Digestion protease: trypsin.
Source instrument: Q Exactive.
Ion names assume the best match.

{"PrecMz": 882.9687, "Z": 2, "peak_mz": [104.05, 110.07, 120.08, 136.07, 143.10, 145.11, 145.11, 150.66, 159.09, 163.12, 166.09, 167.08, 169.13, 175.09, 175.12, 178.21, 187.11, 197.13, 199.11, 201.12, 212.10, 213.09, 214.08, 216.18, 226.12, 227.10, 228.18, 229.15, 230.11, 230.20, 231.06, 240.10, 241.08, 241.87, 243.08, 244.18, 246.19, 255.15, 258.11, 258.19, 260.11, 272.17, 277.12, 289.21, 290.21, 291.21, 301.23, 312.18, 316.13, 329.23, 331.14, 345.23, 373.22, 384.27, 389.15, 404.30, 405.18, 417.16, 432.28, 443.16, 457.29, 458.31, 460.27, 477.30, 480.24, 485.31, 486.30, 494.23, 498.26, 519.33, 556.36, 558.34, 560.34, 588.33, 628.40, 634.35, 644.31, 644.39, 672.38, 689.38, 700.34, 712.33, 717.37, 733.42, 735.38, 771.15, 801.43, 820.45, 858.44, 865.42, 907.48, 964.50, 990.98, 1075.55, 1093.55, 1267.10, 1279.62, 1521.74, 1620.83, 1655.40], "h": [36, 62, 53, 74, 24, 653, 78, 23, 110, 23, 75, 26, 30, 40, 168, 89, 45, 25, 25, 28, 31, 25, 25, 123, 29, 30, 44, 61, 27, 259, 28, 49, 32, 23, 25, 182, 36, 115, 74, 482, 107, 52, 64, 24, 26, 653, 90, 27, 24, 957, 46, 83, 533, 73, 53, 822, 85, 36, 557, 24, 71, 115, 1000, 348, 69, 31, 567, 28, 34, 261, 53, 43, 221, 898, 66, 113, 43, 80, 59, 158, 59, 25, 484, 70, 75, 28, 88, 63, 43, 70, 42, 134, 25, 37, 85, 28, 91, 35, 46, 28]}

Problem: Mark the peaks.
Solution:
ion	m/z
y2	404.30
y1	291.21
cleaved tag	145.11
b3	486.30
b2	373.22
y3	519.33
b1	244.18
y8	964.50
a1	216.18
a3	458.31
y4	634.35
imm. W	159.09
y10	1279.62
b5	801.43
y9	1093.55
a2	345.23
a4	644.39
y5	733.42
y6	820.45
b4	672.38
b6	858.44
y7	907.48
y9-18	1075.55
int SVDD	417.16
y12	1521.74

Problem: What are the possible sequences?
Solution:
1. [iTRAQ4plex]-VELWEGSSVDDIK[iTRAQ4plex], very high, 99%

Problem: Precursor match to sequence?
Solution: Referenced to the computed m/z of 882.9665, the error is +2.5 ppm.

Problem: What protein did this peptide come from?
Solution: Succinyl-CoA:3-ketoacid coenzyme A transferase 2A, mitochondrial (Oxct2a, Q9JJN4), residues 485 to 497; number of other genes with the same peptide: 1.

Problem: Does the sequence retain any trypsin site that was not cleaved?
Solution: No, none.